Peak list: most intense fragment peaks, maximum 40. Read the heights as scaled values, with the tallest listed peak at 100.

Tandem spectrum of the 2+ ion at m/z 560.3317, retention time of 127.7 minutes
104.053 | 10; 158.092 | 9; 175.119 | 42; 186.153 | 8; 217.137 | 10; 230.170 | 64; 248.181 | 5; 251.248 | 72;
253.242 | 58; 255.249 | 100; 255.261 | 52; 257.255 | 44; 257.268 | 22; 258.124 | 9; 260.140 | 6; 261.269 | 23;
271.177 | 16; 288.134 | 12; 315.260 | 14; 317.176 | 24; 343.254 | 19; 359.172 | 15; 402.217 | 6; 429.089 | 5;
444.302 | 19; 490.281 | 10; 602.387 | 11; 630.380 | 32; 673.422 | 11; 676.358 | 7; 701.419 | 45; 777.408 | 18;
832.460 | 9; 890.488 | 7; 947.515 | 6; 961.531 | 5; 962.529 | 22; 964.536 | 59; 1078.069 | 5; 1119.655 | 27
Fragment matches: [(175.119, "y1"), (490.281, "y4"), (676.358, "y5"), (777.408, "y6"), (343.254, "b1"), (444.302, "b2"), (630.380, "b3"), (701.419, "b4"), (832.460, "b5"), (158.092, "y1-NH3"), (271.177, "y2-NH3"), (402.217, "y3-NH3"), (315.260, "a1"), (602.387, "a3"), (673.422, "a4"), (1119.655, "p"), (359.172, "internal TWA"), (104.053, "Imm-M"), (230.170, "intact tag")]
Best hit: (tmt)-ITWAMIR (confidence 99%)
Chemical formula: C49[13C]4H87N12[15N]O11S
Monoisotopic mass: 1118.6473 Da
Mass error: +1.4 ppm
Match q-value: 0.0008
Precursor neutral mass: 1118.649 Da
Order taken from the database: none

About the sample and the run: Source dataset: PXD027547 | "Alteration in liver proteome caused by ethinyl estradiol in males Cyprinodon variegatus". Sampled organism(s): Cyprinodon variegatus. Sample details: run type: fraction series; material: liver; sex: male; TMT mix: 5 ethinyl estradiol 100 ng/L pools and 5 solvent control (DMSO) pools; time: 7 days exposure. enzyme=trypsin. The measurements were made on LTQ Orbitrap Elite.